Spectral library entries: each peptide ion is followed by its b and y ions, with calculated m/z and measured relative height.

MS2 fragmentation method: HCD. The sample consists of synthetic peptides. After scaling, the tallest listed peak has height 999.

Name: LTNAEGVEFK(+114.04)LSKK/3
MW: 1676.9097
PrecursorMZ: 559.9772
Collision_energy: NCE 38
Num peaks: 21
147.113 390 y1
215.139 380 b2
275.208 180 y2
329.182 160 b3
362.240 450 y3
432.769 70 y6^2
475.324 490 y4
497.290 80 y7^2
546.824 90 y8^2
575.335 350 y9^2
639.856 120 y10^2
675.375 330 y11^2
717.462 370 y5
732.396 160 y12^2
782.920 80 y13^2
864.530 649 y6
993.573 999 y7
1092.641 260 y8
1149.663 869 y9
1278.705 290 y10
1349.742 160 y11

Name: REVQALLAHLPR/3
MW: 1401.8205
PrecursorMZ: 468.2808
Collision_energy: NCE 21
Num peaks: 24
257.143 50 b4^2
261.661 559 y4^2
272.172 230 y2
292.661 250 b5^2
297.180 390 y5^2
349.203 370 b6^2
353.722 340 y6^2
385.256 440 y3
405.745 340 b7^2
410.264 90 y7^2
441.264 170 b8^2
445.782 30 y8^2
509.793 490 b9^2
513.278 120 b4
522.315 999 y4
566.335 230 b10^2
584.315 889 b5
593.352 929 y5
623.867 30 y11^2
697.399 909 b6
706.436 619 y6
810.483 360 b7
819.520 30 y7
881.520 370 b8

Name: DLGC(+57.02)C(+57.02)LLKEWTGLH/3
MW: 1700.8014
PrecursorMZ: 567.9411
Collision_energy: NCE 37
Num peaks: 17
156.077 999 y1
229.118 120 b2
269.161 100 y2
286.140 10 b3
326.182 110 y3
427.230 120 y4
435.727 30 y7^2
492.269 10 y8^2
613.309 80 y5
628.826 60 y10^2
708.842 20 y11^2
737.352 120 y12^2
742.352 90 y6
870.447 100 y7
983.531 60 y8
1096.615 20 y9
1256.646 20 y10

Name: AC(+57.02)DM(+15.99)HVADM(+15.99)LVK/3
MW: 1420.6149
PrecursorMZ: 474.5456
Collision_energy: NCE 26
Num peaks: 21
147.113 130 y1
232.075 230 b2
246.181 60 y2
316.102 80 b5^2
347.102 60 b3
365.636 80 b6^2
396.220 20 y7^2
458.668 50 b8^2
464.750 160 y8^2
532.186 130 b9^2
538.267 220 y9^2
588.728 20 b10^2
595.781 999 y10^2
621.328 80 y5
631.196 120 b5
675.796 869 y11^2
692.365 330 y6
730.265 20 b6
791.433 120 y7
928.492 60 y8
1063.364 10 b9

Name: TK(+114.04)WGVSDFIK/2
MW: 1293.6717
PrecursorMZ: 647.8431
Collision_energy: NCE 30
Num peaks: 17
147.113 100 y1
260.197 50 y2
344.193 300 b2
407.265 80 y3
522.292 30 y4
530.272 160 b3
587.294 20 b4
597.319 140 y9^2
609.324 120 y5
686.362 40 b5
708.393 50 y6
765.414 410 y7
888.421 30 b7
951.493 999 y8
1035.489 50 b8
1148.573 20 b9
1193.631 10 y9

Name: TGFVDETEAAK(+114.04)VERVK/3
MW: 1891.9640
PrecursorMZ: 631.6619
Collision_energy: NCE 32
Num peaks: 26
147.113 90 y1
159.076 230 b2
246.181 40 y2
306.145 380 b3
402.282 140 y3
405.213 20 b4
436.769 30 y6^2
472.288 40 y7^2
507.806 80 y8^2
520.240 20 b5
531.325 150 y4
572.328 80 y9^2
622.852 220 y10^2
630.393 230 y5
687.373 260 y11^2
744.886 999 y12^2
794.420 719 y13^2
867.955 210 y14^2
872.531 180 y6
896.465 200 y15^2
943.568 220 y7
1014.605 220 y8
1143.648 100 y9
1244.696 70 y10
1373.738 10 y11
1488.765 40 y12

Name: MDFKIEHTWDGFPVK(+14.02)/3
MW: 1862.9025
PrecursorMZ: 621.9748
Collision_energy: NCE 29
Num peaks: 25
161.128 310 y1
247.075 549 b2
357.250 360 y3
394.143 60 b3
451.215 490 b7^2
482.250 60 y8^2
501.739 320 b8^2
550.780 90 y9^2
561.340 719 y5
594.779 70 b9^2
615.301 220 y10^2
652.292 180 b10^2
671.843 679 y11^2
676.366 999 y6
735.891 500 y12^2
754.337 210 b12^2
764.365 60 b6
809.425 829 y13^2
862.446 909 y7
866.938 899 y14^2
901.424 280 b7
963.493 509 y8
1002.471 70 b8
1100.552 100 y9
1229.595 100 y10

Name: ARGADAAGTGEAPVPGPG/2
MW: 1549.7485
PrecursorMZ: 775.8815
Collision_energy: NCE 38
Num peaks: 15
173.092 999 y2
228.146 20 b2
230.114 460 y3
327.166 619 y4
471.231 240 b5
542.268 20 b6
613.305 20 b7
670.327 20 b8
771.374 20 b9
828.396 20 b10
957.438 130 b11
1028.476 70 b12
1125.528 40 b13
1224.597 100 b14
1378.671 10 b16

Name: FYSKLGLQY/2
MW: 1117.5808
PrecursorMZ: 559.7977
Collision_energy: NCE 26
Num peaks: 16
182.081 200 y1
310.140 60 y2
311.139 240 b2
398.171 30 b3
405.231 10 b7^2
469.261 60 b8^2
480.245 10 y4
526.266 10 b4
593.329 40 y5
639.350 20 b5
696.372 30 b6
721.424 70 y6
808.456 999 y7
809.456 410 b7
937.514 130 b8
971.520 180 y8

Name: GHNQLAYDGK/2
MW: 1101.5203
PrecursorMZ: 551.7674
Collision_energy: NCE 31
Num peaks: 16
147.113 549 y1
195.088 999 b2
204.134 679 y2
309.131 140 b3
319.161 200 y3
437.189 130 b4
482.225 190 y4
523.257 170 y9^2
550.273 120 b5
553.262 310 y5
621.310 150 b6
666.346 150 y6
784.374 80 b7
794.404 120 y7
899.401 130 b8
908.447 599 y8

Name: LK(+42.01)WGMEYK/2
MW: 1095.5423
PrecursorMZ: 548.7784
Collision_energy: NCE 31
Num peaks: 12
147.113 60 y1
284.197 400 b2
310.176 180 y2
439.219 50 y3
470.276 30 b3
492.236 120 y7^2
527.298 10 b4
570.259 50 y4
627.281 290 y5
787.381 10 b6
813.360 999 y6
983.466 180 y7

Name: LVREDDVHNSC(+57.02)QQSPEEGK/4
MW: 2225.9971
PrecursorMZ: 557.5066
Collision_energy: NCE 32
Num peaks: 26
147.113 30 y1
204.134 130 y2
280.140 220 y5^2
323.656 30 y6^2
333.177 180 y3
389.191 10 b10^3
442.535 10 b11^3
462.219 110 y4
482.746 110 b8^2
485.221 60 b12^3
527.907 20 b13^3
539.767 230 b9^2
556.918 50 b14^3
559.272 999 y5
583.283 360 b10^2
613.330 40 b5
646.304 460 y6
663.299 370 b11^2
694.305 20 b18^3
727.328 360 b12^2
728.357 420 b6
774.363 50 y7
791.357 130 b13^2
827.426 130 b7
964.485 70 b8
1078.528 20 b9

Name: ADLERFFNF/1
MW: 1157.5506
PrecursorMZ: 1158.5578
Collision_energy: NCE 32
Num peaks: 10
280.129 40 y2
300.155 60 b3
429.198 60 b4
574.266 30 y4
585.299 150 b5
730.367 180 y5
732.367 30 b6
879.436 60 b7
972.494 999 y7
993.479 90 b8